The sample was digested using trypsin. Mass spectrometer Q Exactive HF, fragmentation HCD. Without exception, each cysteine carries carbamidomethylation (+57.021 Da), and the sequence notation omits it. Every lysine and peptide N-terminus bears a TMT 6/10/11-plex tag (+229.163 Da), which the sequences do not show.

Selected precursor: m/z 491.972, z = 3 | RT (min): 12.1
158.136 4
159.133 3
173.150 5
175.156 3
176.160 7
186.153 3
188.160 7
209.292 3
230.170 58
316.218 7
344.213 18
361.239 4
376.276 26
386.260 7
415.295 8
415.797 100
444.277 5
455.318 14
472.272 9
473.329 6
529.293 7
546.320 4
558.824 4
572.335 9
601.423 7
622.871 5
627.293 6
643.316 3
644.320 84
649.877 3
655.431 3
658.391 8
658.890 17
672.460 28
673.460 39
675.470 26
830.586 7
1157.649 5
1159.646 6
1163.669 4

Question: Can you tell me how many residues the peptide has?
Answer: Length: 7 residues.

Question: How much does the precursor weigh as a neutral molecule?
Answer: That works out to 1472.894 Da: (m/z − 1.00728) × 3.

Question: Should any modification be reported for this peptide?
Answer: No reportable modification.

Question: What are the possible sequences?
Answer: NQGDPKK
Assignment confidence: 0.98

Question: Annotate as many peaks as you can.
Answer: 230.170 = whole tag; 316.218 = a1; 344.213 = b1; 376.276 = y1; 415.797 = y3(2+); 444.277 = a2; 455.318 = internal-PK; 472.272 = b2; 529.293 = b3; 627.293 = b4-NH3; 644.320 = b4; 830.586 = y3

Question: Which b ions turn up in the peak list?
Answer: b1, b2, b3 and b4.

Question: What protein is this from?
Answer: Nucleolin (NCL, P19338), residues 10 to 16.